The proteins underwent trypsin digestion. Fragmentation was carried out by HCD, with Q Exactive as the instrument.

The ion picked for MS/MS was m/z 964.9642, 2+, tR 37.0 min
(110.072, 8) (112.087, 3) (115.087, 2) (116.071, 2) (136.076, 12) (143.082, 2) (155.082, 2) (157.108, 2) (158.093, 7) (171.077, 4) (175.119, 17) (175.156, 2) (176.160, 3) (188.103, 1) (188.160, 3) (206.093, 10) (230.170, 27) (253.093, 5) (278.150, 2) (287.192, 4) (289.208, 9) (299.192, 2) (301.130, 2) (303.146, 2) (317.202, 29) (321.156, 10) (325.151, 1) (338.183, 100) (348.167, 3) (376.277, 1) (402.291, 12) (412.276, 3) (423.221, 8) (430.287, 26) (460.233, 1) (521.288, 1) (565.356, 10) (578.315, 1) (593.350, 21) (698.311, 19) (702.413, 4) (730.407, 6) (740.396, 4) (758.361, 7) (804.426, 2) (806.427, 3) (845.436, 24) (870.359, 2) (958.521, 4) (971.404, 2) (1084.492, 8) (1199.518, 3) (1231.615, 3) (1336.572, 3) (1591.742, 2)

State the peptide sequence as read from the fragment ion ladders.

For precursor m/z 964.9642 and charge 2+: neutral mass 1927.914 Da.

With water plus a proton (19.018) as the starting point, the y ladder from the C-terminus reads:
y1 175.119: +156.101 = R
y2 338.183: +163.064 = Y
y 698.311: +360.128 = a gap of unknown composition
y 870.359: +172.048 = a mass that would fit D + G
y 971.404: +101.045 = T
y 1084.492: +113.088 = L/I
y 1199.518: +115.026 = D
y 1336.572: +137.054 = H
Gap from the last y ion to MH+: 592.35 = a gap of unknown composition

b ladder as read from the N-terminus, with a proton (1.007) as the base:
b1 317.202: +316.195 = S with the terminal +229.16
b2 430.287: +113.085 = L/I
b3 593.350: +163.063 = Y
b4 730.407: +137.057 = H
b5 845.436: +115.029 = D
b6 958.521: +113.085 = L/I
b 1231.615: +273.094 = a mass that would fit S + W
b 1591.742: +360.127 = a gap of unknown composition
MH+ - H2O - last b ion: 319.17 = a mass that would fit R + Y

Putting the steps together: (+229.16)-SLYHDLT(172.048 Da)(360.127 Da)YR. This is not a full sequence. Read L as L or I.

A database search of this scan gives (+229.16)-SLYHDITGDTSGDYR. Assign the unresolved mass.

GD weighs 172.048, for the gap of 172.048.
TSGD weighs 360.128, for the gap of 360.127.
Whole peptide: calculated 1927.911 Da, measured 1927.914.

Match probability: 99%
Labelled peaks:
110.072	imm. H
112.087	imm. R-NH3
136.076	imm. Y
157.108	y(1)-H2O
158.093	y(1)-NH3
175.119	y(1)
230.170	tag ion
253.093	HD internal
289.208	a(1)
301.130	YH internal
317.202	b(1)
321.156	y(2)-NH3
338.183	y(2)
402.291	a(2)
412.276	b(2)-H2O
430.287	b(2)
565.356	a(3)
593.350	b(3)
698.311	y(6)
702.413	a(4)
730.407	b(4)
845.436	b(5)
870.359	y(8)
958.521	b(6)
971.404	y(9)
1084.492	y(10)
1199.518	y(11)
1231.615	b(9)
1336.572	y(12)
1591.742	b(13)